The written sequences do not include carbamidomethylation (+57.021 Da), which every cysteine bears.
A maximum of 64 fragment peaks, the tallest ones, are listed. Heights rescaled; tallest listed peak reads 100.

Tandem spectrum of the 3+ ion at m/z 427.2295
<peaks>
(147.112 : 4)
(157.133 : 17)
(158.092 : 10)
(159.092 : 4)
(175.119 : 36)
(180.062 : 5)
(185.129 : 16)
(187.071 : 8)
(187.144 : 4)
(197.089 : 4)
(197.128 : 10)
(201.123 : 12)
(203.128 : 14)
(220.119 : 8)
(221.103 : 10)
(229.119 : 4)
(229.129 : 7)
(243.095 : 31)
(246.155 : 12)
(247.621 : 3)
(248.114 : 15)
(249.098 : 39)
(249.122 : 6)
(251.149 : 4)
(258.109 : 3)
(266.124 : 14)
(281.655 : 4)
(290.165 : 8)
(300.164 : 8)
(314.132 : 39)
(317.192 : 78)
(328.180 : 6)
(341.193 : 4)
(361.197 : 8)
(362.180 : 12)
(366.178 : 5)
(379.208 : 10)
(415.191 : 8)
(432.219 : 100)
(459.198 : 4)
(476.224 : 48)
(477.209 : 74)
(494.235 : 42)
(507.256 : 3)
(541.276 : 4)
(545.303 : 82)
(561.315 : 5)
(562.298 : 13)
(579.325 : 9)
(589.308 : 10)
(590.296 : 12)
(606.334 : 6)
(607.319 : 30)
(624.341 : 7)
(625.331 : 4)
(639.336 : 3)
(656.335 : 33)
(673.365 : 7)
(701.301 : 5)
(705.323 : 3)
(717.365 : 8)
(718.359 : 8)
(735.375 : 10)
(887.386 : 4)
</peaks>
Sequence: QHLDIQLDAAR
Assignment confidence: 0.99
PTMs: none
Monoisotopic mass: 1278.6680 Da
Intensity explained: 75%
Protein's organism: Bdellovibrio bacteriovorus
Residues whose order the peaks leave open: Q1-H2
Peak identities: {"175.119": "y1", "246.155": "y2", "317.192": "y3", "432.219": "y4", "545.303": "y5", "673.365": "y6", "266.124": "b2", "379.208": "b3", "494.235": "b4", "247.621": "b4²⁺", "607.319": "b5", "735.375": "b6", "158.092": "y1-NH3", "229.129": "y2-NH3", "300.164": "y3-NH3", "415.191": "y4-NH3", "656.335": "y6-NH3", "328.180": "y6-H2O²⁺", "248.114": "b2-H2O", "249.098": "b2-NH3", "361.197": "b3-H2O", "362.180": "b3-NH3", "476.224": "b4-H2O", "477.209": "b4-NH3", "589.308": "b5-H2O", "590.296": "b5-NH3", "717.365": "b6-H2O", "579.325": "a5", "187.071": "DA internal", "201.123": "LD-CO internal", "229.119": "LD internal", "251.149": "HL internal", "258.109": "DAA internal", "366.178": "HLD internal"}

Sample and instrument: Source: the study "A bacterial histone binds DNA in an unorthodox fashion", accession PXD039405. Conditions of this sample: organism: Bdellovibrio bacteriovorus; material: cells; extract: whole cell extract; method: Q Exactive, HCD, 120 min gradient. Protease: trypsin. The data were collected using HCD fragmentation.